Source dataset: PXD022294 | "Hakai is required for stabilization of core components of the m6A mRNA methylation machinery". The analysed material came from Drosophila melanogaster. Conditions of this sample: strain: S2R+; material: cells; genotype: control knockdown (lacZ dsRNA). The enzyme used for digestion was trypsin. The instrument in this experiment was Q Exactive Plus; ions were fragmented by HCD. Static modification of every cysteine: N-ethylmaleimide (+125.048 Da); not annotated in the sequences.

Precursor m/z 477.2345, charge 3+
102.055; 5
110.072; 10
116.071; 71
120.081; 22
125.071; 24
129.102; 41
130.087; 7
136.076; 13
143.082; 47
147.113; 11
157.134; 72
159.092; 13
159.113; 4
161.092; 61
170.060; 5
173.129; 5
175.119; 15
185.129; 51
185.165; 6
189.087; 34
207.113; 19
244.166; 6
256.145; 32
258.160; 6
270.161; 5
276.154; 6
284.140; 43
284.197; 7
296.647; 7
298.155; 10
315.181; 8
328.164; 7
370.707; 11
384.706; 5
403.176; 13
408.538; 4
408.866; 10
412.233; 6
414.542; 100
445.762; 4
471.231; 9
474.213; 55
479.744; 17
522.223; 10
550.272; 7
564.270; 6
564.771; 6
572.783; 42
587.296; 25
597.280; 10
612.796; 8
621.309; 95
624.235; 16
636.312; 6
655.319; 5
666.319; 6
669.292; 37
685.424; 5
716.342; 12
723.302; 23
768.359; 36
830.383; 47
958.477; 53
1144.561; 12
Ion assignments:
mz,ion
175.119,y1 +R
403.176,y2 +C
474.213,y3 +A
587.296,y4 +L
716.342,y5 +E
830.383,y6 +N
958.477,y7 +K
479.744,y7++
1144.561,y8 +W
572.783,y8++
621.309,y9++ +P
414.542,y9+++
189.087,b2 +ST
564.270,y8-NH3++
612.796,y9-NH3++
161.092,a2
471.231,precursor-H2O+++
412.233,internal PWK
655.319,internal PWKNE
102.055,imm(E)
159.092,imm(W)
564.771,y8-NH3++ iso1
Assignment: STPWKNELACR
Reliability: near certain, 99%
Lower-ranked matches: none
Modified residues: only the fixed ones; Elemental formula: C62H96N18O19S; Calculated mass: 1428.6820 Da; Error: -0.2 ppm; Cleavages seen: 9 of 10; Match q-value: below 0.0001